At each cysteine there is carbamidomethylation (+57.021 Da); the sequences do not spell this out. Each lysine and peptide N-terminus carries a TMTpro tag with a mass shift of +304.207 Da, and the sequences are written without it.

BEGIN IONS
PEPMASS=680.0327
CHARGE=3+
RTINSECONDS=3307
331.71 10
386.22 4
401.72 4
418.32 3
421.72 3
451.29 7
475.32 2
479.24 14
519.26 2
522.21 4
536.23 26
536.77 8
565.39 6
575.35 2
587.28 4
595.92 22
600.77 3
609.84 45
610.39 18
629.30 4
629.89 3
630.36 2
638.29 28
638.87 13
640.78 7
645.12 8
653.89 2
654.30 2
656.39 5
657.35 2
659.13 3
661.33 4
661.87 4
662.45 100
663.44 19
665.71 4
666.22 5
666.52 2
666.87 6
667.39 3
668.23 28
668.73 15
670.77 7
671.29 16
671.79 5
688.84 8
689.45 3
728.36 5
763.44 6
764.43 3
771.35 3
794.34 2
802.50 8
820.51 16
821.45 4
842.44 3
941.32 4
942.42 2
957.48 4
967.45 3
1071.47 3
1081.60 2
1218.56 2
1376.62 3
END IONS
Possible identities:
- ITHDADNFGTPNK, probability 99%
Matched intensity: 59%
Neutral mass: 2037.076 Da
Order taken from the database: none
Fragment ions: 331.71 is y3²⁺, 386.22 is b4²⁺, 418.32 is b1, 421.72 is b5²⁺, 451.29 is y1, 475.32 is y6-H2O²⁺, 479.24 is b6²⁺, 519.26 is b2, 536.23 is b7²⁺, 565.39 is y2, 609.84 is b8²⁺, 638.29 is b9²⁺, 656.39 is b3, 657.35 is b3 iso1, 662.45 is y3, 663.44 is y3 iso1, 688.84 is b10²⁺, 763.44 is y4, 764.43 is y4 iso1, 771.35 is b4, 794.34 is b12²⁺, 820.51 is y5, 821.45 is y5 iso1, 842.44 is b5, 957.48 is b6, 1071.47 is b7, 1081.60 is y7, 1218.56 is b8, 1376.62 is b10

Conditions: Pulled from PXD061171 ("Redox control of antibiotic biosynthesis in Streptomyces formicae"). Species of origin: Streptomyces formicae. The peptides come from proteins digested with trypsin. MS2 spectra: CID, acquired on Orbitrap Eclipse. Fragment masses are of low resolution, good to about 0.5 m/z.